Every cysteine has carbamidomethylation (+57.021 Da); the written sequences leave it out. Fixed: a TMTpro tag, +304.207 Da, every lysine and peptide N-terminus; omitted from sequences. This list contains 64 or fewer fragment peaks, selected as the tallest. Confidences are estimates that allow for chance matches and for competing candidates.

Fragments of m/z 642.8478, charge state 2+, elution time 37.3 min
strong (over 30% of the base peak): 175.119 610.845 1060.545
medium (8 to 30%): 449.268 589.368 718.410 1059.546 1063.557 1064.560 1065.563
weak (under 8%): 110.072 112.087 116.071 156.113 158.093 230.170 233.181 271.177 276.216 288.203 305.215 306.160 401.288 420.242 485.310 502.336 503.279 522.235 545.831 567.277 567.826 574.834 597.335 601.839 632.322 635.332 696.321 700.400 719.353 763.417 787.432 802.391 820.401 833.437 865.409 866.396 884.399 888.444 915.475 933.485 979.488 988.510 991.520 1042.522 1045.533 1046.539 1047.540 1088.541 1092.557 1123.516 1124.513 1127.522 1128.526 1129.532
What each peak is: 112.087 -> imm R-NH3, 158.093 -> y1-NH3, 175.119 -> y1, 271.177 -> y2-NH3, 288.203 -> y2, 305.215 -> cleaved tag, 401.288 -> y3, 485.310 -> y4-NH3, 502.336 -> y4, 503.279 -> b2-CH4SO, 567.277 -> b2, 589.368 -> y5, 610.845 -> p-CH4SO++, 632.322 -> b3-CH4SO, 696.321 -> b3, 700.400 -> y6-H2O, 718.410 -> y6, 719.353 -> b4-CH4SO, 820.401 -> b5-CH4SO, 833.437 -> y7, 866.396 -> b5-H2O, 884.399 -> b5, 933.485 -> b6-CH4SO, 1092.557 -> b7-H2O
Assignment: M(ox)DESTLLR
ID confidence: good
Theoretical neutral mass: 1283.6716 Da
Precursor error: +7.4 ppm
Explained intensity: 47%
Bond coverage: 7 of 7
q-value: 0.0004
Protein match: TraB domain-containing protein (TRABD, Q9H4I3)
Position in protein: 117-124
Protein's organism: Homo sapiens
Stretches of unproven order: none
Probable co-eluting peptide: DTLESEMR [z=2] - 306.160 -> y2, 522.235 -> y4, 763.417 -> b4, 865.409 -> y7, 979.488 -> b6

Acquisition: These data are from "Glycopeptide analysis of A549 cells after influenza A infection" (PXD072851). Sample conditions: organism: Homo sapiens; influenza A virus; strain: A549; material: cells; fraction: F13. The peptides result from digestion with trypsin. Fragmentation | HCD.